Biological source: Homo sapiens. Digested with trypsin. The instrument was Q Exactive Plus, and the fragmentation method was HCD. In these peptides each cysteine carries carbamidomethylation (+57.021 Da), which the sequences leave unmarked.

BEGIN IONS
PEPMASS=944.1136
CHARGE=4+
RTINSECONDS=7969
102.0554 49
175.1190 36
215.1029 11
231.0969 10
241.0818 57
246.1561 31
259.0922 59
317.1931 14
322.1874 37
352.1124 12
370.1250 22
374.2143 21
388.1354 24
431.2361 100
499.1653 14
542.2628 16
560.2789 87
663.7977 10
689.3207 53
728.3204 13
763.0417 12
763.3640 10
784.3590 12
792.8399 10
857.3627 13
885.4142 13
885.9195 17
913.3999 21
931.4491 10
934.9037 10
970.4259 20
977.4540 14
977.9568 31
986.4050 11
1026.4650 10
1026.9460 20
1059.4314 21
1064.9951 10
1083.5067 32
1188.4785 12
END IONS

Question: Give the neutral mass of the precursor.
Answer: Applying (m/z − 1.00728) × 4 yields 3772.425 Da.

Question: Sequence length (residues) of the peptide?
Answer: Residues: 34.

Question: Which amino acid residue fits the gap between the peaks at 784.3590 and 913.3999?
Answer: They sit 129.0409 apart, and that matches glutamate (E) (residue mass 129.0426).

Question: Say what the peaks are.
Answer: 175.1190 = y1+ | 246.1561 = y2+ | 317.1931 = y3+ | 374.2143 = y4+ | 431.2361 = y5+ | 560.2789 = y6+ | 689.3207 = y7+ | 784.3590 = b7+ | 913.3999 = b8+ | 970.4259 = b9+ | 1083.5067 = b10+ | 663.7977 = b13++ | 728.3204 = b14++ | 792.8399 = b15++ | 857.3627 = b16++ | 986.4050 = b18++ | 1059.4314 = y11-H3PO4+ | 1188.4785 = y12-H3PO4+ | 231.0969 = internal EE-CO | 241.0818 = internal EE-H2O | 259.0922 = internal EE | 370.1250 = internal EEE-H2O | 388.1354 = internal EEE | 102.0554 = imm. E

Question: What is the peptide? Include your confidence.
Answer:
#1 TPQRGDEEGLGGEEEEEEEEEEEDDS[Phospho]AEEGGAAR | very high

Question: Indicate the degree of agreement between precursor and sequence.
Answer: We calculate m/z 944.1108, so the error is +3.0 ppm.

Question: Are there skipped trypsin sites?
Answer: Missed cleavages: 1; C-terminal to R4.